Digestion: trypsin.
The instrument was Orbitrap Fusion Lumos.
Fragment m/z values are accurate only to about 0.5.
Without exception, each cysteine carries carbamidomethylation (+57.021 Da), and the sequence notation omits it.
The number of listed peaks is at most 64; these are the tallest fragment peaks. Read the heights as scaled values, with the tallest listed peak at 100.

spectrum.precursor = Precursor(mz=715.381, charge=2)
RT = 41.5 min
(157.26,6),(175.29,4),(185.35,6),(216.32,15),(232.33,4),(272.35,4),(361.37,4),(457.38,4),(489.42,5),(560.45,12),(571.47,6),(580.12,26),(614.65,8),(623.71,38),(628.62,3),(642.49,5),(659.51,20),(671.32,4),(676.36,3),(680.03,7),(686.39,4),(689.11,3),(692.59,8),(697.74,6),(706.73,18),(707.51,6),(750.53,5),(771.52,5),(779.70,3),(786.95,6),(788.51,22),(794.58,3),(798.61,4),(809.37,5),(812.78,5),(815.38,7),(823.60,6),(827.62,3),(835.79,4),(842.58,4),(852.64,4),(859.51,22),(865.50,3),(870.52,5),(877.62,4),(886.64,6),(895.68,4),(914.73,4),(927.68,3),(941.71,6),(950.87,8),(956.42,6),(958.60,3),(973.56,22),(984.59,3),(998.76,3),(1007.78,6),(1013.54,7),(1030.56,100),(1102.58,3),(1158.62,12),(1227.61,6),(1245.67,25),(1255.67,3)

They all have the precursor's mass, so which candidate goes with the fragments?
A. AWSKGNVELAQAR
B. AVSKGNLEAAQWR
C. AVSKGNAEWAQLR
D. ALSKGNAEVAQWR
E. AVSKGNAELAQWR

D: ALSKGNAEVAQWR.

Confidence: high
Labelled peaks:
y1: 175.29
b2: 185.35
b3: 272.35
y2: 361.37
b5: 457.38
y3: 489.42
y4: 560.45
b6: 571.47
y10++: 580.12
y11++: 623.71
y5: 659.51
y12++: 680.03
prec-H2O++: 706.73
y6: 788.51
y7: 859.51
b9: 870.52
b10: 941.71
y8: 973.56
y9-NH3: 1013.54
y9: 1030.56
y10: 1158.62
y11: 1245.67
b12: 1255.67